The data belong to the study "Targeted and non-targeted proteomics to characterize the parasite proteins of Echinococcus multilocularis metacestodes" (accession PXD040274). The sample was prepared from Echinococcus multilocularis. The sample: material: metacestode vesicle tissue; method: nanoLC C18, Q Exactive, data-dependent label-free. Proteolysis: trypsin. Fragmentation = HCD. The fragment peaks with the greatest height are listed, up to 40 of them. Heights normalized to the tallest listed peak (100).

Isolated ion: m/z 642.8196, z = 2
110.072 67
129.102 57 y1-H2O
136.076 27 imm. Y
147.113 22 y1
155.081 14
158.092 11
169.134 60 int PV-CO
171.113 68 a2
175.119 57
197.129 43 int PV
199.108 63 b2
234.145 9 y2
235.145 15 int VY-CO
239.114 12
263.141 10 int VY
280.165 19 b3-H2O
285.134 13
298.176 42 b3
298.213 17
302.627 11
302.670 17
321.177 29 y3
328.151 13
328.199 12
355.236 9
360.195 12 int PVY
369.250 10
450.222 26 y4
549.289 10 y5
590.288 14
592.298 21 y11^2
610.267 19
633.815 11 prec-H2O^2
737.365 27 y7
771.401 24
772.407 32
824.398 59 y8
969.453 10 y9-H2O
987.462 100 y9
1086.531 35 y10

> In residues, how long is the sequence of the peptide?
Residue count: 12.

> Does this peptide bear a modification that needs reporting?
No modifications to list.

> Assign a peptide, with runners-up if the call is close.
TPVYSSTVESSK, probability 0.99

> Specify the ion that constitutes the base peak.
The peak at m/z 987.462 comes from y9, that is, the last 9 residues (YSSTVESSK), charge 1+.

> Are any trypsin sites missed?
No, none.

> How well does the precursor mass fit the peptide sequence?
Against the calculated m/z of 642.8195, the error is +0.1 ppm.

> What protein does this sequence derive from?
Geranylgeranyl transferase type-2 subunit alpha (EmuJ_000832400, A0A068Y7H0), residues 349 to 360.